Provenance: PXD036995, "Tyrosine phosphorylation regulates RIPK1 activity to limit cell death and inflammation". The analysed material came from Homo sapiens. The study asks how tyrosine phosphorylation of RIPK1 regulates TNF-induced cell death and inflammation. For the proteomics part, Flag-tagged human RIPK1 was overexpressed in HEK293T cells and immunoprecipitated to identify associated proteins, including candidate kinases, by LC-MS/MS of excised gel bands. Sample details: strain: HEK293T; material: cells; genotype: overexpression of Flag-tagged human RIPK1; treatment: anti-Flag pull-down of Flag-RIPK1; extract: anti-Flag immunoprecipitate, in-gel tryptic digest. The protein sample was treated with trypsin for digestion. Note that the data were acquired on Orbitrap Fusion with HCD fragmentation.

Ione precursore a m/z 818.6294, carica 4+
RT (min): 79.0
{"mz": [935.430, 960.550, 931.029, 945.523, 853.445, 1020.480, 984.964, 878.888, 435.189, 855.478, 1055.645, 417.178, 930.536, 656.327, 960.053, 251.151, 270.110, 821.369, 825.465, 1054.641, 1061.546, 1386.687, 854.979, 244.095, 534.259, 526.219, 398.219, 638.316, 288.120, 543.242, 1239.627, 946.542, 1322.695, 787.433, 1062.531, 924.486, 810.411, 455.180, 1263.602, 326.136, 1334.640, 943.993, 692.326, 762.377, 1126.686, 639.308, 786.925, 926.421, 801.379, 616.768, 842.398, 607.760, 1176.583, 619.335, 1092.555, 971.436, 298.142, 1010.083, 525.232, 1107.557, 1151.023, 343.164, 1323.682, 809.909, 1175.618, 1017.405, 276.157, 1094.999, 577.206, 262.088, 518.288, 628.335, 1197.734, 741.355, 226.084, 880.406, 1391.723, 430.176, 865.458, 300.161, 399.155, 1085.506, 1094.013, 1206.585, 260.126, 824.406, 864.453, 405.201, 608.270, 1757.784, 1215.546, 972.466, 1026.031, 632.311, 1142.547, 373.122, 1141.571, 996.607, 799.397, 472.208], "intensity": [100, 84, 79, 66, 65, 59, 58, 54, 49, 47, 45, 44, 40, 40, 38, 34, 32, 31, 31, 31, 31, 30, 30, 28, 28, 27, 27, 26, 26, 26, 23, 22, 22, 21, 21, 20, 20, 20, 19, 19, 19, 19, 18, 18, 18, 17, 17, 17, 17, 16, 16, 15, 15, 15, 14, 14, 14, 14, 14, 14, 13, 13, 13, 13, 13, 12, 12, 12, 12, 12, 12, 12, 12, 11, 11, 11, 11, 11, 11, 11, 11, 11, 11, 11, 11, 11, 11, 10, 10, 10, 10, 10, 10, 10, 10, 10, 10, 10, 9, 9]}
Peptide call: QDVEALWENM(+15.99)AVIDC(+57.02)FASDHAPHTLEEK [99%]
Error: +8.8 ppm
Explained intensity: 40%
Cleavages seen: 24 of 27
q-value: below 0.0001
Protein match: Multifunctional protein CAD (CAD, P27708)
Organism: Homo sapiens
Annotation: 226.084 (b(2)-H2O) | 244.095 (b(2)) | 276.157 (y(2)) | 326.136 (b(3)-NH3) | 343.164 (b(3)) | 405.201 (y(3)) | 430.176 (internal-WEN) | 455.180 (b(4)-NH3) | 472.208 (b(4)) | 518.288 (y(4)) | 525.232 (b(5)-H2O) | 526.219 (b(5)-NH3) | 543.242 (b(5)) | 619.335 (y(5)) | 628.335 (a(6)) | 632.311 (y(11)²⁺) | 638.316 (b(6)-H2O) | 639.308 (b(6)-NH3) | 656.327 (b(6)) | 741.355 (y(13)²⁺) | 821.369 (y(14)²⁺) | 824.406 (b(7)-H2O) | 842.398 (b(7)) | 853.445 (y(7)) | 878.888 (y(15)²⁺) | 924.486 (y(8)) | 926.421 (y(16)-H2O²⁺) | 935.430 (y(16)²⁺) | 971.436 (b(8)) | 984.964 (y(17)²⁺) | 1020.480 (y(18)²⁺) | 1061.546 (y(9)) | 1085.506 (b(9)) | 1094.013 (y(19)²⁺) | 1151.023 (y(20)²⁺) | 1176.583 (y(10)) | 1215.546 (y(21)²⁺) | 1263.602 (y(11)) | 1334.640 (y(12))